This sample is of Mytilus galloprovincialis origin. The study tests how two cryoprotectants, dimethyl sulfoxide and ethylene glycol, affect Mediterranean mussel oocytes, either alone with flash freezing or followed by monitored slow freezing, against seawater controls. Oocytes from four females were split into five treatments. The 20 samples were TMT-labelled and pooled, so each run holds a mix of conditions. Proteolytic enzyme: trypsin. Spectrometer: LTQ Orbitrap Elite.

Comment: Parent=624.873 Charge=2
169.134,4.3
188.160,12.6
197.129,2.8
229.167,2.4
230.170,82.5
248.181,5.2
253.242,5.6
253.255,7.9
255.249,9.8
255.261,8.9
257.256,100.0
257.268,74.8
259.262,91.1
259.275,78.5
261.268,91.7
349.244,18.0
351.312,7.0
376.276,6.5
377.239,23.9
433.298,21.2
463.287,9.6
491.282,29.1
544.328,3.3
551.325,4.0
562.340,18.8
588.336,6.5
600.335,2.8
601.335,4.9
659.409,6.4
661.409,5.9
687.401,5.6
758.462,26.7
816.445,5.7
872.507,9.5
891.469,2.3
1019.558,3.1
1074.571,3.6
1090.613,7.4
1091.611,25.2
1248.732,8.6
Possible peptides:
- [+229.1629]-FNPVEGK[+229.1629], 99%
PTMs: a TMT 6/10/11-plex tag on the N-terminus and a TMT 6/10/11-plex tag on K7
Backbone bonds with an ion: 6 of 6
Labelled peaks:
230.170 → cleaved tag
349.244 → a1
376.276 → y1
377.239 → b1
433.298 → y2
463.287 → a2
491.282 → b2
544.328 → y3-H2O
562.340 → y3
588.336 → b3
659.409 → a4
661.409 → y4
687.401 → b4
758.462 → y5
816.445 → b5
872.507 → y6
1248.732 → precursor